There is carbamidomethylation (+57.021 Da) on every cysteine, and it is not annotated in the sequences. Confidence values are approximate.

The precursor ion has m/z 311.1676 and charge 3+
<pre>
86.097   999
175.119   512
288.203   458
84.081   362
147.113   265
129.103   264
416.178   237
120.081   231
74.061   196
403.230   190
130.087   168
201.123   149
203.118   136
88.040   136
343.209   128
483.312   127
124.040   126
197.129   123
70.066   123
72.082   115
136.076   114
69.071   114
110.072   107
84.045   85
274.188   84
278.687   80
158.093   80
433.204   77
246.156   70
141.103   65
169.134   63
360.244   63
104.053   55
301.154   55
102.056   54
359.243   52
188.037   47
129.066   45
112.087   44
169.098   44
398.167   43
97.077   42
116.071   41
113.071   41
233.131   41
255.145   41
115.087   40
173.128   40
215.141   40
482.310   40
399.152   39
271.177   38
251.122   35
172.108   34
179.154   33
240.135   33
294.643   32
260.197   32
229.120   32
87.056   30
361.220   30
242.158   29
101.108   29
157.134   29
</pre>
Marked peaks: 175.119 is y1, 288.203 is y2, 403.230 is y3, 301.154 is b3, 416.178 is b4, 158.093 is y1-NH3, 271.177 is y2-NH3, 169.098 is b2-NH3, 398.167 is b4-H2O, 399.152 is b4-NH3, 101.108 is a1, 84.081 is imm. K-NH3, 86.097 is imm. L/I, 88.040 is imm. D, 112.087 is imm. R-NH3
Peptide call: KGDDIDIR [98%]
PTMs: none
Formula: C38H66N12O15
Theoretical neutral mass: 930.4771 Da
Mass error: +4.2 ppm
Backbone bonds with an ion: 5 of 7
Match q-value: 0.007
Stretches of unproven order: K1-D3

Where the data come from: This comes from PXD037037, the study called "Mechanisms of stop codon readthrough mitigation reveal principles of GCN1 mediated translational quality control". The study's record names Caenorhabditis elegans and Homo sapiens. The digestion used trypsin. Which instrument and fragmentation? Q Exactive HF and HCD.